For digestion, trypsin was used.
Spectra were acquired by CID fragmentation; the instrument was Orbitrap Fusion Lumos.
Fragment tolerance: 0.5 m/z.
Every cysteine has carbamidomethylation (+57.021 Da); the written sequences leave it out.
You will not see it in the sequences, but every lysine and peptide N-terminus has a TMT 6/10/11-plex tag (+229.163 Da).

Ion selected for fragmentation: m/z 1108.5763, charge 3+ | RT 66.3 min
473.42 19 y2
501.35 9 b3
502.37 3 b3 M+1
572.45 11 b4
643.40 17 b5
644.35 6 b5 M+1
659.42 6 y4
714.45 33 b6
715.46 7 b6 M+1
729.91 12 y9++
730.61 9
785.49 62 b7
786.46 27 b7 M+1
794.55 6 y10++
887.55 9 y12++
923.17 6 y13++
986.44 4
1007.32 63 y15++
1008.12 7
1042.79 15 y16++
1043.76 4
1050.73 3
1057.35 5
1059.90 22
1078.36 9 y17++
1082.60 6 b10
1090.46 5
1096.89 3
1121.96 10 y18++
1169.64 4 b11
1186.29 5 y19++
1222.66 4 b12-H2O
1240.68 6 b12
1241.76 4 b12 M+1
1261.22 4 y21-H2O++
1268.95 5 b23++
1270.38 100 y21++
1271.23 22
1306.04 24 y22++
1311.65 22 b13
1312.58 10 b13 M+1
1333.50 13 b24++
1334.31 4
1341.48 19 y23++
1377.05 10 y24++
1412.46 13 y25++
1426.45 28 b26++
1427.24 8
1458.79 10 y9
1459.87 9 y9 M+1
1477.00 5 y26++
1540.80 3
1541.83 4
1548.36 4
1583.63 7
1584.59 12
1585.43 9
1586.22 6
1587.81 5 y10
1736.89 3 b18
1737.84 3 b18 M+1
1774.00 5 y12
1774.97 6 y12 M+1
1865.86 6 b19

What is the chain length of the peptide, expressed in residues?
Its length is 28 residues.

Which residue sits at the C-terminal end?
Lysine, symbol K.

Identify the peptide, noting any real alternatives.
AAEAAAAPAESAAPAAGEEPSKEEGEPK
How sure: 0.99
Not ruled out: none close

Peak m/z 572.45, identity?
You are looking at b4 at m/z 572.45, which corresponds to the first 4 residues (AAEA), charge 1+.

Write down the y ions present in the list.
y2, y4, y9, y10, y12, y13, y15, y16, y17, y18, y19, y21, y22, y23, y24, y25 and y26.

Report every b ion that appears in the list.
b3, b4, b5, b6, b7, b10, b11, b12, b13, b18, b19, b23, b24 and b26.